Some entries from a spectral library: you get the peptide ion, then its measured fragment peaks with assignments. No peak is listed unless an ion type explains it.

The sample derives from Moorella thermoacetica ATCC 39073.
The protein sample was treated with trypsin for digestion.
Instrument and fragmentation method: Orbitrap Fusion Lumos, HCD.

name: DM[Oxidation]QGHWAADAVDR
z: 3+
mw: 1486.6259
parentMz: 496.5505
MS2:
(110.0716 28) = immonium H
(159.0919 55) = immonium W
(175.1194 100) = y1
(290.1474 21) = y2
(389.2115 32) = y3
(460.2516 70) = y4
(575.2805 62) = y5
(646.3190 100) = y6
(717.3521 68) = y7
(903.4343 43) = y8
Posterior probability: 99%